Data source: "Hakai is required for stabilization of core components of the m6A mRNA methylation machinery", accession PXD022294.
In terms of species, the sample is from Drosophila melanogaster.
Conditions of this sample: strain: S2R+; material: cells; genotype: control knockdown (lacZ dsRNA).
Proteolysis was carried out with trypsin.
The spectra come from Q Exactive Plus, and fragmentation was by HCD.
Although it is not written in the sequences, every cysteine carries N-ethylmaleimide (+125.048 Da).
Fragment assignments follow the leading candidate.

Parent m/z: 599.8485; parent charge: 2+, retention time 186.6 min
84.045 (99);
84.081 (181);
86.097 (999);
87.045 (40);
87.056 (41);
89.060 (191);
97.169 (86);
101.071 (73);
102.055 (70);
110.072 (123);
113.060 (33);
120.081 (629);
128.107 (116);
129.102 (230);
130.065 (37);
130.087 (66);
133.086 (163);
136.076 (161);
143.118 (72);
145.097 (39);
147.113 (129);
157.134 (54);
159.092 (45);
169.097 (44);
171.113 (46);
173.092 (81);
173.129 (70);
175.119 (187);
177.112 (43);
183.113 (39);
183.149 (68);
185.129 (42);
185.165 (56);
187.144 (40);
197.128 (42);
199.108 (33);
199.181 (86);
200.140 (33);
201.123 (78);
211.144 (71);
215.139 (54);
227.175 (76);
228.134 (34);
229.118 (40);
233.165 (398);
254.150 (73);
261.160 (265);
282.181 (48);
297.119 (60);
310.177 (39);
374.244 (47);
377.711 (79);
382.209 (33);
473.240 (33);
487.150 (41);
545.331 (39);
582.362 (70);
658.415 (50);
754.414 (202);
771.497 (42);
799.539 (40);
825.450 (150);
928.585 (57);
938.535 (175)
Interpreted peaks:
m/z 147.113: y1+
m/z 310.177: y2+
m/z 473.240: y3+
m/z 754.414: y6+
m/z 377.711: y6++
m/z 825.450: y7+
m/z 938.535: y8+
m/z 261.160: b2+
m/z 374.244: b3+
m/z 129.102: y1-H2O+
m/z 130.087: y1-NH3+
m/z 233.165: a2+
m/z 157.134: int. IA-CO
m/z 169.097: int. AP
m/z 183.149: int. PL-CO
m/z 185.129: int. IA
m/z 199.181: int. LI-CO
m/z 211.144: int. PL
m/z 227.175: int. LI
m/z 282.181: int. IAP
m/z 84.081: imm(K-NH3)
m/z 86.097: imm(L/I)
m/z 120.081: imm(F)
m/z 136.076: imm(Y)
Leading candidate: FLIAPLAYYK - 99%
Mods: none
Mass error: +2.2 ppm
Intensity explained: 62%
Bonds covered: 6 of 9
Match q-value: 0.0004
Protein: Xylosyltransferase oxt (oxt, Q7KVA1)